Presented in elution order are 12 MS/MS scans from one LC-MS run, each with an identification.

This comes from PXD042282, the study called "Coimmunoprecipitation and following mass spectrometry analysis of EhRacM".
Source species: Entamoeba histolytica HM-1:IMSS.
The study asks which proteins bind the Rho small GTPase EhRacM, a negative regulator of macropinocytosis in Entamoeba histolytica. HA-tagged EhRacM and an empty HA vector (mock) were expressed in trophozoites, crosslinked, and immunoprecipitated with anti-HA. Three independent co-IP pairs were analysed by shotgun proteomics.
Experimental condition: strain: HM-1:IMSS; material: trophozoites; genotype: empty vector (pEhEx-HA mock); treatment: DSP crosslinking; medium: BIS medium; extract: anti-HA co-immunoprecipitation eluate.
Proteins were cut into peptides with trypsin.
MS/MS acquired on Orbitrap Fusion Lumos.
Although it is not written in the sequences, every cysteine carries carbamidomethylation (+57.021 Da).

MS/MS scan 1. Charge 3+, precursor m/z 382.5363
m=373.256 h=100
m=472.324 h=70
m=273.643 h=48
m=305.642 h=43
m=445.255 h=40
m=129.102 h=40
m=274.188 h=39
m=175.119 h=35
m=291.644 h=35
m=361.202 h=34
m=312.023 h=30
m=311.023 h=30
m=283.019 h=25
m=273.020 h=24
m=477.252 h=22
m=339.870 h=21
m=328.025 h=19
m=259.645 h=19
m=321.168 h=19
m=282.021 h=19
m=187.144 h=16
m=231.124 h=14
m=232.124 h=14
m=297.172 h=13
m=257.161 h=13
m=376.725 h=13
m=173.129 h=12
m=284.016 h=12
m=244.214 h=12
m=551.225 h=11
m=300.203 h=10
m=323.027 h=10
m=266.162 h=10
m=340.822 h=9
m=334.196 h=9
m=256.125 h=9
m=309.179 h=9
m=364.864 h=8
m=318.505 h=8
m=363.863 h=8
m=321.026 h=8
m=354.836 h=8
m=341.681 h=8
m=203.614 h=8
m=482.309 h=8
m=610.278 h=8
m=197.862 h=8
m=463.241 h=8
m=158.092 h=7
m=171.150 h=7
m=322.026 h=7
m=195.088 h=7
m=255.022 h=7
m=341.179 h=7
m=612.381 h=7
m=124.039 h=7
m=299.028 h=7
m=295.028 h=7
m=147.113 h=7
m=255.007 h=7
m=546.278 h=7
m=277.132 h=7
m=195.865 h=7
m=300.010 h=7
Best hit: KHGM[Oxidation]GM[Oxidation]VVVR
Reliability: 0.99
PTMs: oxidation on M4 and oxidation on M6
Bond coverage: 5 of 9
From protein: Malate dehydrogenase, putative (EHI_092450, C4LV07)
Peak identities: y1 (175.119); y2 (274.188); y3 (373.256); y4 (472.324); b2 (266.162); y1-NH3 (158.092); y2-NH3 (257.161); y6-CH4SO (612.381); b5-CH4SO (463.241); b6-CH4SO (610.278); parent-CH4SO+++ (361.202)

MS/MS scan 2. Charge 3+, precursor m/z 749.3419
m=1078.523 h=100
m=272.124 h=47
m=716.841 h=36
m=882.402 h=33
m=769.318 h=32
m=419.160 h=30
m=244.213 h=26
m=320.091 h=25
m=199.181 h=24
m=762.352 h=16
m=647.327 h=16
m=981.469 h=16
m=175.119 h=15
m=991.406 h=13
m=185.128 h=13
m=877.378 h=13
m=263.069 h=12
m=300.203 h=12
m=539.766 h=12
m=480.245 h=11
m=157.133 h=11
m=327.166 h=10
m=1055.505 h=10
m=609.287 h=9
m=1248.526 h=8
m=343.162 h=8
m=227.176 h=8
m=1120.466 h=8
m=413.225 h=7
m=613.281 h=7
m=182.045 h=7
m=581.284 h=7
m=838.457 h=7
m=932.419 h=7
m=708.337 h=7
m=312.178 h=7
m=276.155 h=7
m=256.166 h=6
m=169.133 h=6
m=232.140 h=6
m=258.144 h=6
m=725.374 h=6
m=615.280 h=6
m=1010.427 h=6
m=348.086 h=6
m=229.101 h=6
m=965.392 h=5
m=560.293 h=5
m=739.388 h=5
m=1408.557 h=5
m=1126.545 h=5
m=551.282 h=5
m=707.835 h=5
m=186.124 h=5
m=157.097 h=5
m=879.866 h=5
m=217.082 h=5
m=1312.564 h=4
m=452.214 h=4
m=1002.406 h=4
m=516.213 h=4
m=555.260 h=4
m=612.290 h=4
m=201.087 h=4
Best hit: IINFHNVCGAENDDSFTHR
Reliability: 0.99
PTMs: only the fixed ones
Bond coverage: 14 of 18
From protein: ethanolamine kinase (EHI_148580, C4LT28)
Peak identities: y1 (175.119); y2 (312.178); y3 (413.225); y4 (560.293); y5 (647.327); y6 (762.352); y7 (877.378); y9 (1120.466); y11 (1248.526); y12 (1408.557); y15++ (879.866); y17++ (1010.427); b2 (227.176); b6 (739.388); b7 (838.457); b9 (1055.505); b10 (1126.545); b8-NH3 (981.469); b10-NH3++ (555.260); a2 (199.181)

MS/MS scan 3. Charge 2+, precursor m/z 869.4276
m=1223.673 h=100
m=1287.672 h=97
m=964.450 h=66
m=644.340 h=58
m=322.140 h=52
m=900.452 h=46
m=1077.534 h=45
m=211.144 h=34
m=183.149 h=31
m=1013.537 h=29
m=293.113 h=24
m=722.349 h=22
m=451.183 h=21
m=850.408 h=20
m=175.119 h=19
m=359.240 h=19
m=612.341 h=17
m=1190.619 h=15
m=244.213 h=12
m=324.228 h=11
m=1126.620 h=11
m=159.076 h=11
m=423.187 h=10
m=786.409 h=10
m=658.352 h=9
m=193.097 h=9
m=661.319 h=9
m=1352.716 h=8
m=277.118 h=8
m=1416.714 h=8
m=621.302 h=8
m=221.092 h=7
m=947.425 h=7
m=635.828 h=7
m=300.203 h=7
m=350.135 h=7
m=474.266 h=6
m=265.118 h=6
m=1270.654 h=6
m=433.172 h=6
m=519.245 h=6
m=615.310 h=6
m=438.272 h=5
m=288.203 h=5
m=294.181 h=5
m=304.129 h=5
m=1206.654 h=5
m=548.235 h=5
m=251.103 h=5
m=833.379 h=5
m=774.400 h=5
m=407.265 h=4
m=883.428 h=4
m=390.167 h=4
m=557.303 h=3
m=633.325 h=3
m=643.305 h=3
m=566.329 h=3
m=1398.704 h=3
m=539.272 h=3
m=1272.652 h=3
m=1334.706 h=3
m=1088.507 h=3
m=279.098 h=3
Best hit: TGYEPLLNQTM[Oxidation]DAIR
Reliability: 0.99
PTMs: oxidation on M11
Bond coverage: 13 of 14
Peak identities: y1 (175.119); y2 (288.203); y3 (359.240); y4 (474.266); y5 (621.302); y6 (722.349); y7 (850.408); y8 (964.450); y9 (1077.534); y9++ (539.272); y10 (1190.619); y11 (1287.672); y11++ (644.340); y12 (1416.714); b2 (159.076); b3 (322.140); b4 (451.183); b5 (548.235); b6 (661.319); b7 (774.400); y5-CH4SO (557.303); y6-CH4SO (658.352); y7-CH4SO (786.409); y7-NH3 (833.379); y8-CH4SO (900.452); y8-NH3 (947.425); y9-CH4SO (1013.537); y10-CH4SO (1126.620); y11-CH4SO (1223.673); y11-NH3 (1270.654); y11-CH4SO++ (612.341); y11-NH3++ (635.828); y12-CH4SO (1352.716); y12-H2O (1398.704); b3-H2O (304.129); b4-H2O (433.172); b6-H2O (643.305); a4 (423.187); a6 (633.325); internal-PL-CO (183.149); internal-GY-CO (193.097); internal-PL (211.144); internal-GY (221.092); internal-YE-CO (265.118); internal-YE (293.113); internal-PLL (324.228); internal-GYE (350.135); internal-YEP (390.167); internal-PLLN (438.272); internal-PLLNQ (566.329)

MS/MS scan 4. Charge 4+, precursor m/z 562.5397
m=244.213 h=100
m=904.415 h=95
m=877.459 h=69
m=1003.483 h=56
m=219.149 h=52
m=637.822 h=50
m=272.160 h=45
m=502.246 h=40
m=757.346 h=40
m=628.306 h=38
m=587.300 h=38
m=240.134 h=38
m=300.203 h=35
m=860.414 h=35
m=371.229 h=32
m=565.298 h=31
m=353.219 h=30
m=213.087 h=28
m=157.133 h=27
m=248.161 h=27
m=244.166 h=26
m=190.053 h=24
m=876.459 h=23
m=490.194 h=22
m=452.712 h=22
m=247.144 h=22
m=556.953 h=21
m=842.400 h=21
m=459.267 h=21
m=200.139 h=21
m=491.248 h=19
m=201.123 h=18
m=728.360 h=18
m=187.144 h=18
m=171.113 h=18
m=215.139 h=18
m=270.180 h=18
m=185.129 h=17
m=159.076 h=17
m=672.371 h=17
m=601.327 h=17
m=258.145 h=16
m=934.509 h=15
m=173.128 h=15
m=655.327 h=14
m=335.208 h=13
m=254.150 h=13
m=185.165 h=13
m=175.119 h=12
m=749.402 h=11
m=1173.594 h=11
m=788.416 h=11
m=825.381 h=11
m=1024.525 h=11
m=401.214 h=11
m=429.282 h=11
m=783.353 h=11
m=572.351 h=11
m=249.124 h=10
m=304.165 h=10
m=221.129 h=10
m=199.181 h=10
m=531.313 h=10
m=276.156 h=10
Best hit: EKLPDYNITGIVFEHNETK
Reliability: 0.99
PTMs: none
Bond coverage: 11 of 18
From protein: Zn-dependent peptidase, putative (EHI_124430, C4LZH9)
Peak identities: y2 (248.161); y4 (491.248); y5 (628.306); y6 (757.346); y7 (904.415); y7++ (452.712); y8 (1003.483); y8++ (502.246); y10 (1173.594); y10++ (587.300); y11++ (637.822); b2 (258.145); b3 (371.229); b7 (860.414); b12++ (672.371); b2-H2O (240.134); b3-H2O (353.219); b5-H2O (565.298); b6-H2O (728.360); b7-H2O (842.400); internal-TG (159.076); internal-GI (171.113); internal-IT-CO (187.144); internal-PD (213.087); internal-IT (215.139); internal-ITG-H2O (254.150); internal-GIV (270.180); internal-ITG (272.160); internal-PDYN (490.194)
Probably mixed in: VFGFASIPER/2 at m/z 561.80, with y1 (175.119); b2 (247.144); b3 (304.165); y3 (401.214); y5 (601.327); y8 (876.459)

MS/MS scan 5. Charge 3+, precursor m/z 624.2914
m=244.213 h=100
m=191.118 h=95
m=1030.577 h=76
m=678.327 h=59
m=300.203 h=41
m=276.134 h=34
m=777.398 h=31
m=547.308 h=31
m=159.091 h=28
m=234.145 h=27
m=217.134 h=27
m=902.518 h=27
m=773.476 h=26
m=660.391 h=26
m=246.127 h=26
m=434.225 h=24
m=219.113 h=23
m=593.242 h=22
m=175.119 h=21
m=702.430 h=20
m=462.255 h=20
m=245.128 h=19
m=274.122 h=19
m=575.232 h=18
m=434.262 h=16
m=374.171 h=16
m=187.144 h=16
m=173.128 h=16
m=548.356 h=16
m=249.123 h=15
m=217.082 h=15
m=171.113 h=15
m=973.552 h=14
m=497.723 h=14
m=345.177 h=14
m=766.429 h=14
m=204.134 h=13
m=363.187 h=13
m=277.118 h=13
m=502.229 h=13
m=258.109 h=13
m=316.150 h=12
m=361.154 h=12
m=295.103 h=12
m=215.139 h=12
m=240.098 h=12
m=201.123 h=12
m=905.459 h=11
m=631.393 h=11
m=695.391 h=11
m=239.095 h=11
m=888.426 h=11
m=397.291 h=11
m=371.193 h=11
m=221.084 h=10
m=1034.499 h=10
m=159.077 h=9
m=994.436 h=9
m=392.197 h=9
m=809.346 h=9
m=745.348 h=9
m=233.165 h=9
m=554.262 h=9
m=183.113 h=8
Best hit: CLSMTPFEQVSEVESK
Reliability: 0.99
PTMs: only the fixed ones
Bond coverage: 10 of 15
From protein: pyruvate dehydrogenase (NADP(+)) (EHI_051060, C4LTX6)
Peak identities: y2 (234.145); y3 (363.187); y4 (462.255); y6 (678.327); y7 (777.398); y8 (905.459); y9 (1034.499); b2 (274.122); b3 (361.154); b5 (593.242); y3-H2O (345.177); y8-NH3 (888.426); b5-H2O (575.232); a2 (246.127); internal-VSE (316.150); internal-PFE (374.171); internal-PFEQ (502.229)
Probably mixed in: AFGAELILTEGK/2 at m/z 624.85, with y2 (204.134); b2 (219.113); b3 (276.134); y4 (434.225); y5 (547.308); y6 (660.391); y7 (773.476); y8 (902.518); y9 (973.552); y10 (1030.577)

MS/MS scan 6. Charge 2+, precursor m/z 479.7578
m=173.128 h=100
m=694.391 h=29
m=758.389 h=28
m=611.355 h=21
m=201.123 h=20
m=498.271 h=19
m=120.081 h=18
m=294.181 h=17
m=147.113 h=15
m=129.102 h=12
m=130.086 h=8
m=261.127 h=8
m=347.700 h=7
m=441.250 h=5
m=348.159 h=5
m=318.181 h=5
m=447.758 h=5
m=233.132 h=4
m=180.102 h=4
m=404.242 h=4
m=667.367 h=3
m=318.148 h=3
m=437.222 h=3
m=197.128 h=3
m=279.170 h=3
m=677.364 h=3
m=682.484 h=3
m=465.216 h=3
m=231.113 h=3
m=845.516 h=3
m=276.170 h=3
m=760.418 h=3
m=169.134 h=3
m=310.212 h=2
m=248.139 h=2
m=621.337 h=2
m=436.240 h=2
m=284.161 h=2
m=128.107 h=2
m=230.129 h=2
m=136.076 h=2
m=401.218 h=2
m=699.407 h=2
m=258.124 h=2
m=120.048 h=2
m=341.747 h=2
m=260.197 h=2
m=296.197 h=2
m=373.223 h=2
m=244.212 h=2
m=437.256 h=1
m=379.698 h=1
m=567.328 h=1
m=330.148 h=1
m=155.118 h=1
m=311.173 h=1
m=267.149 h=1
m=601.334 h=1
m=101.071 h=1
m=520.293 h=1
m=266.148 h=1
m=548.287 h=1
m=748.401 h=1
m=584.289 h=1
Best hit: SLM[Oxidation]LGFFK
Reliability: 0.99
PTMs: oxidation on M3
Bond coverage: 7 of 7
From protein: Ras GTPase activating protein, putative (EHI_035800, C4LY07)
Peak identities: y1 (147.113); y2 (294.181); y3 (441.250); y4 (498.271); y5 (611.355); y6 (758.389); y6++ (379.698); y7++ (436.240); b2 (201.123); b3 (348.159); y1-H2O (129.102); y1-NH3 (130.086); y2-H2O (276.170); y6-CH4SO (694.391); y6-CH4SO++ (347.700); y7-CH4SO++ (404.242); b3-CH4SO (284.161); b3-H2O (330.148); b6-CH4SO (601.334); b7-CH4SO (748.401); a2 (173.128); parent-CH4SO++ (447.758); internal-LM[Oxidation]-CO (233.132); internal-LM[Oxidation] (261.127); internal-M[Oxidation]LG (318.148); internal-LGF (318.181); internal-M[Oxidation]LGF (465.216); imm F (120.081)

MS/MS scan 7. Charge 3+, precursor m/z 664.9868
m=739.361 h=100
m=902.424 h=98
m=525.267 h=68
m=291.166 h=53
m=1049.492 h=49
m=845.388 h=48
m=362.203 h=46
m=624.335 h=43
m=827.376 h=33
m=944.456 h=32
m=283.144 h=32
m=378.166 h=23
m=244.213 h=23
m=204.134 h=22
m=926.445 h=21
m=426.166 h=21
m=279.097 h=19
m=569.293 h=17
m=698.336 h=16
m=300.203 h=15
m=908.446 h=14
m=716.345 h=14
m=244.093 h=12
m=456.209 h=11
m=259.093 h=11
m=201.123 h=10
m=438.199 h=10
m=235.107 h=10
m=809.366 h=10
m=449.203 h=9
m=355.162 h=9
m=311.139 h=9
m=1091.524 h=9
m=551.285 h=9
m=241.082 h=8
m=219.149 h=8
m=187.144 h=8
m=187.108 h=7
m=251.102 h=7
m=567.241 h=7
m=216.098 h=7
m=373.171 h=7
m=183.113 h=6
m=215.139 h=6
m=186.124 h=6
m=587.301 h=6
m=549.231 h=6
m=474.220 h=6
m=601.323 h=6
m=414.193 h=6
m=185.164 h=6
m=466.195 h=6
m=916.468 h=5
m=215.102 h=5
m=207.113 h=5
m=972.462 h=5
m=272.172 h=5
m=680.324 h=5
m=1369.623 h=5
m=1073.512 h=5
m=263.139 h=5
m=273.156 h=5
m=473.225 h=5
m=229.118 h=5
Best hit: EDKTIEEVFYDVYASGK
Reliability: 0.99
PTMs: none
Bond coverage: 13 of 16
From protein: TNase-like domain-containing protein (EHI_005150, C4M0A8)
Peak identities: y2 (204.134); y3 (291.166); y4 (362.203); y5 (525.267); y5++ (263.139); y6 (624.335); y7 (739.361); y8 (902.424); y9 (1049.492); b3 (373.171); b4 (474.220); b5 (587.301); b6 (716.345); b7 (845.388); b8 (944.456); b9 (1091.524); b11 (1369.623); y2-H2O (186.124); y2-NH3 (187.108); y3-H2O (273.156); b3-H2O (355.162); b4-H2O (456.209); b5-H2O (569.293); b6-H2O (698.336); b7-H2O (827.376); b7-H2O++ (414.193); b8-H2O (926.445); b9-H2O (1073.512); internal-TI-CO (187.144); internal-EV-CO (201.123); internal-YA-CO (207.113); internal-DV (215.102); internal-TI (215.139); internal-ASG (216.098); internal-EV (229.118); internal-YA (235.107); internal-EE-H2O (241.082); internal-YD-CO (251.102); internal-EE (259.093); internal-YD (279.097); internal-FY-CO (283.144); internal-FY (311.139); internal-YDV (378.166); internal-FYD (426.166); internal-DVYA (449.203); internal-TIEE (473.225)

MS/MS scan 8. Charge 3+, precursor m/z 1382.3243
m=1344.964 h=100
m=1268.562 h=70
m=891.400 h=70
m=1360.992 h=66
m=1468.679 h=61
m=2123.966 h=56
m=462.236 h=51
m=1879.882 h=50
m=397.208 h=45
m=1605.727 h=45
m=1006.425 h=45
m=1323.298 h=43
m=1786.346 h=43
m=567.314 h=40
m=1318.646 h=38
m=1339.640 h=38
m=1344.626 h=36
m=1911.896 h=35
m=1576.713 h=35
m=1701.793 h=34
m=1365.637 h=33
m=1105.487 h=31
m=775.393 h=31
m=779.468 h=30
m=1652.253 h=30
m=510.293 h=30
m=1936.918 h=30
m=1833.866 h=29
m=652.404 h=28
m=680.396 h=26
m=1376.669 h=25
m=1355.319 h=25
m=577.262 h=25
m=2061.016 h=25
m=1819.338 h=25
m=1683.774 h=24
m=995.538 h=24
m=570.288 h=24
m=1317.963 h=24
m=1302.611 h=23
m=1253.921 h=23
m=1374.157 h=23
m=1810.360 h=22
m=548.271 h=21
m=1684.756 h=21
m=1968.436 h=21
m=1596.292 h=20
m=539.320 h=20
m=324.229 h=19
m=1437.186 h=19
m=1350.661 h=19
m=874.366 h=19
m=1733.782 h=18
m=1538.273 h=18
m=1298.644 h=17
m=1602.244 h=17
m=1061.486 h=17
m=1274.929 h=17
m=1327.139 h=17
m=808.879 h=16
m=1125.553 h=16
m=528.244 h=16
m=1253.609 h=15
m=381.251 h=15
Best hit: IPIGEGIVTDM[Oxidation]NAIRPM[Oxidation]EDLDNIHSIYVDQWDWEK
Reliability: 0.90
PTMs: oxidation on M11 and oxidation on M17
Bond coverage: 16 of 34
From protein: Aspartate--ammonia ligase, putative (EHI_148470, C4LT17)
Peak identities: y3 (462.236); y4 (577.262); y6 (891.400); y7 (1006.425); y8 (1105.487); y9 (1268.562); y11 (1468.679); y12 (1605.727); y27++ (1683.774); y34+++ (1344.626); b3 (324.229); b4 (381.251); b5 (510.293); b6 (567.314); b7 (680.396); b8 (779.468); b10 (995.538); y6-NH3 (874.366); y13-NH3 (1701.793); b25-NH3++ (1374.157); b32-NH3++ (1833.866); a6 (539.320); a7 (652.404); parent-CH4SO+++ (1360.992); parent-NH3+++ (1376.669); internal-PIGE (397.208); y34+++ isotope (1344.964)

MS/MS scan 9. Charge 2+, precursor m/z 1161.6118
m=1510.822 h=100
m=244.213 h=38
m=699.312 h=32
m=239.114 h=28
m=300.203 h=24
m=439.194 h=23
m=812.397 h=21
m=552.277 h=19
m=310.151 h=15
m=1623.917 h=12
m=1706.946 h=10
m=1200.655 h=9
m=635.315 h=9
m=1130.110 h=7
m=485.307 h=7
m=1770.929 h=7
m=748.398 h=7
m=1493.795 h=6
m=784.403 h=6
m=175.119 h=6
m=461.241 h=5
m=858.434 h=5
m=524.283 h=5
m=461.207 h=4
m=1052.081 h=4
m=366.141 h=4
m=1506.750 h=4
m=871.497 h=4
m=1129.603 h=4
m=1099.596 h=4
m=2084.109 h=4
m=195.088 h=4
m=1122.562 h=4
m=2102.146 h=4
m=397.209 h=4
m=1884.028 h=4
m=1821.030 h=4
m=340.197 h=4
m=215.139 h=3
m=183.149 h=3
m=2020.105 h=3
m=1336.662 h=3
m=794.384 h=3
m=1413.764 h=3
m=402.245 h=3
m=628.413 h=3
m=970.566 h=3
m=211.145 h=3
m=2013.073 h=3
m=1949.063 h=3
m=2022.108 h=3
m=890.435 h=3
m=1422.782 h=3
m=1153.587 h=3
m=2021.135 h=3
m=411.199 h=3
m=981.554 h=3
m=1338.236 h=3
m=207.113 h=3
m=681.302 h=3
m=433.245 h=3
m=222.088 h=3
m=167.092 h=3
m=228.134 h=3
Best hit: THAEIM[Oxidation]IPNVTEVNELINLR
Reliability: 0.99
PTMs: oxidation on M6
Bond coverage: 13 of 19
From protein: Pyruvate, phosphate dikinase (PPDK, P37213)
Peak identities: y1 (175.119); y3 (402.245); y5 (628.413); y7 (871.497); y8 (970.566); y10 (1200.655); y12 (1413.764); y13 (1510.822); y14 (1623.917); y15 (1770.929); y16 (1884.028); y17 (2013.073); y18 (2084.109); b2 (239.114); b3 (310.151); b4 (439.194); b5 (552.277); b6 (699.312); b7 (812.397); b10 (1122.562); y13-NH3 (1493.795); y15-CH4SO (1706.946); y17-CH4SO (1949.063); y18-CH4SO (2020.105); b6-CH4SO (635.315); b6-H2O (681.302); b7-CH4SO (748.398); b7-H2O (794.384); a4 (411.199); a5 (524.283); a7 (784.403); parent-CH4SO++ (1129.603); internal-IP-CO (183.149); internal-IP (211.145); internal-IN (228.134); internal-AEIM[Oxidation] (461.207); parent-CH4SO++ isotope (1130.110)

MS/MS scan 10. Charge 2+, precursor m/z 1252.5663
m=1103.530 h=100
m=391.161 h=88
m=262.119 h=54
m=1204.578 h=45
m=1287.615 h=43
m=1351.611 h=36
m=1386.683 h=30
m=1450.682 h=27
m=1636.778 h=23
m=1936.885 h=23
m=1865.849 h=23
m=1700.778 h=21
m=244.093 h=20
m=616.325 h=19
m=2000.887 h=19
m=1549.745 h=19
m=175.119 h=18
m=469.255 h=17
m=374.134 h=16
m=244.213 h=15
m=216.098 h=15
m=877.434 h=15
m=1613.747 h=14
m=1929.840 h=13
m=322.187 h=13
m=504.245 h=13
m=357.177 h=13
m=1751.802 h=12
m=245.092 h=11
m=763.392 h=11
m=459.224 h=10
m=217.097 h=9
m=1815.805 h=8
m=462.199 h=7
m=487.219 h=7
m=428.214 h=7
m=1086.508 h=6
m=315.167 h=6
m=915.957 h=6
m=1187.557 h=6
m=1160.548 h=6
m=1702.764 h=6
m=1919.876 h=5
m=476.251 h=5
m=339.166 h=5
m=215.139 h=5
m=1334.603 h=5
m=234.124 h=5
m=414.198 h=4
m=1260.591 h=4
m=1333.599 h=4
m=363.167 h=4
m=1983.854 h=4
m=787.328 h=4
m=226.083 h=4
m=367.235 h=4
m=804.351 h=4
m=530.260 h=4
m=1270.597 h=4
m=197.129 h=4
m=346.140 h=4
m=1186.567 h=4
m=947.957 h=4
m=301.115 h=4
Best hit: FNEIANDSYVM[Oxidation]TPENFFFFR
Reliability: 0.99
PTMs: oxidation on M11
Bond coverage: 17 of 19
From protein: Vacular protein sorting 33A, putative (EHI_135210, C4M107)
Peak identities: y1 (175.119); y2 (322.187); y3 (469.255); y4 (616.325); y5 (763.392); y6 (877.434); y8 (1103.530); y9 (1204.578); y10 (1351.611); y11 (1450.682); y12 (1613.747); y13 (1700.778); y14 (1815.805); y15 (1929.840); y16 (2000.887); b2 (262.119); b3 (391.161); b4 (504.245); b7 (804.351); y8-NH3 (1086.508); y9-H2O (1186.567); y9-NH3 (1187.557); y10-CH4SO (1287.615); y10-H2O (1333.599); y11-CH4SO (1386.683); y12-CH4SO (1549.745); y13-CH4SO (1636.778); y14-CH4SO (1751.802); y15-CH4SO (1865.849); y16-CH4SO (1936.885); y16-NH3 (1983.854); b2-NH3 (245.092); b3-NH3 (374.134); b4-NH3 (487.219); b7-NH3 (787.328); a2 (234.124); a3 (363.167); a4 (476.251); internal-NE-CO (216.098); internal-NE-H2O (226.083); internal-NE (244.093); internal-AND (301.115); internal-NEI-H2O (339.166); internal-M[Oxidation]TP (346.140); internal-NEI (357.177); internal-IAND (414.198); internal-NEIA (428.214); y10-H2O isotope (1334.603)

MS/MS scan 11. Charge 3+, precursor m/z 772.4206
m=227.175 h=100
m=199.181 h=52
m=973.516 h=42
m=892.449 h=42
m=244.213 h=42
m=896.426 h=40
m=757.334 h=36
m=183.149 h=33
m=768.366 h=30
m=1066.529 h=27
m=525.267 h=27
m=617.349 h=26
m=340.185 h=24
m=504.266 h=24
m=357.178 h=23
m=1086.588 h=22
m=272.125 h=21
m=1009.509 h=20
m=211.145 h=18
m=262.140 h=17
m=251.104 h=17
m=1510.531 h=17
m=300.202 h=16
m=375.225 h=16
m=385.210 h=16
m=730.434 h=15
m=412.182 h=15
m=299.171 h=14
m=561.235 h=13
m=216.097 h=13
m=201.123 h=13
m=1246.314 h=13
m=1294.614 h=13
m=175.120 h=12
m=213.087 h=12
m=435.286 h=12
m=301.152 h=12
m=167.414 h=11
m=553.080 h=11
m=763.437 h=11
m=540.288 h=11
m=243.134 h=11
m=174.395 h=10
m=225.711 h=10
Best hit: LLVPIESTNDFLNEIIELDK
Reliability: 0.90
PTMs: none
Bond coverage: 8 of 19
From protein: Rap-GAP domain-containing protein (EHI_138990, B1N3Q0)
Peak identities: y2 (262.140); y3 (375.225); y4 (504.266); y5 (617.349); y6 (730.434); y8 (973.516); y9 (1086.588); b2 (227.175); a2 (199.181); internal-PIE (340.185); internal-LNE (357.178)

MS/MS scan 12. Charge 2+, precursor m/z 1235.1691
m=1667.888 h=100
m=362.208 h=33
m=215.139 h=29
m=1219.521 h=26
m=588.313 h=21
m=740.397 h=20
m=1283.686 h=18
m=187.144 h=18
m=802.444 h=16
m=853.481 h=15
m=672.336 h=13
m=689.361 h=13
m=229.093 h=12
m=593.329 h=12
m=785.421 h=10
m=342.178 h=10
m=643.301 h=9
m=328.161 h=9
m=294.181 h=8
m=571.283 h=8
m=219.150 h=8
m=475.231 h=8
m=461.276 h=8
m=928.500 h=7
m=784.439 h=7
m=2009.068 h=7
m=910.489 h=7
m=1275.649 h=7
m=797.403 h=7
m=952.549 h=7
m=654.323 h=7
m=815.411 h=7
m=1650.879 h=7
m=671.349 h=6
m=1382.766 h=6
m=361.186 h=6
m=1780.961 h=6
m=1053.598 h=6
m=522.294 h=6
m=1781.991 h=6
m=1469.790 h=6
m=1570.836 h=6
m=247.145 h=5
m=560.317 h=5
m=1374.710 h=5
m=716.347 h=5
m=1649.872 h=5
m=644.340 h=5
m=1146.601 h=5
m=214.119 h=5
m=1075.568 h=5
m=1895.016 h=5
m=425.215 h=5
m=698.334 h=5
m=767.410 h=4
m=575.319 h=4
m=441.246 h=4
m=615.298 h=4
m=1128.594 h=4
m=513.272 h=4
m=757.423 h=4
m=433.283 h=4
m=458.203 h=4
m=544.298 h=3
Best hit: TIFVNNLPTSVTETVLFAEVFK
Reliability: 0.99
PTMs: none
Bond coverage: 17 of 21
From protein: Polyadenylate-binding protein, putative (EHI_198750, C4LWS1)
Peak identities: y2 (294.181); y4 (522.294); y5 (593.329); y6 (740.397); y7 (853.481); y8 (952.549); y9 (1053.598); y11 (1283.686); y12 (1382.766); y13 (1469.790); y14 (1570.836); y15 (1667.888); y16 (1780.961); y17 (1895.016); y18 (2009.068); b2 (215.139); b3 (362.208); b4 (461.276); b5 (575.319); b6 (689.361); b7 (802.444); y15-H2O (1649.872); b6-H2O (671.349); b6-NH3 (672.336); b7-H2O (784.439); b7-NH3 (785.421); a2 (187.144); a4 (433.283); internal-VN (214.119); internal-FV-CO (219.150); internal-NN (229.093); internal-FV (247.145); internal-VNN (328.161); internal-NNL (342.178); internal-FVN (361.186); internal-VNNL (441.246); internal-FVNN (475.231); internal-PTSVTE (615.298); y15-H2O isotope (1650.879)